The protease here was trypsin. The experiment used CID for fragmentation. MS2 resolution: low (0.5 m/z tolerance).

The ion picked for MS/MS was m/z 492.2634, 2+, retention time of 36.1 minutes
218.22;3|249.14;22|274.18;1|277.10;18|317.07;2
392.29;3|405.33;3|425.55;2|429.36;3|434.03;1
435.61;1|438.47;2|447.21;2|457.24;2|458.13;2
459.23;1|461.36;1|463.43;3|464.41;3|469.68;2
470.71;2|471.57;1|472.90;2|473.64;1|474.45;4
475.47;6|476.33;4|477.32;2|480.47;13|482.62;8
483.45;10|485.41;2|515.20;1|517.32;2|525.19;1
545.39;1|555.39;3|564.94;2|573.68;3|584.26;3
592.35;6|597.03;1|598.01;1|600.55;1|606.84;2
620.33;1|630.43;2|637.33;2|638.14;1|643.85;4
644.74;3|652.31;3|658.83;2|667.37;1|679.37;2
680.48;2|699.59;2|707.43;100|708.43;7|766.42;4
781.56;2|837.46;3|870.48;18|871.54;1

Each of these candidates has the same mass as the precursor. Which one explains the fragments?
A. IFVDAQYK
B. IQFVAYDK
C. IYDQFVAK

Answer: C
Matched fragment ions of the b and y series: 5 for A, 4 for B and 12 for C.

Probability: 99%
Annotation:
y2 218.22
a2 249.14
b2 277.10
b3 392.29
precursor-H2O++ 483.45
y5 592.35
y6 707.43
y6 isotope 708.43
b6 766.42
b7 837.46
y7 870.48
y7 isotope 871.54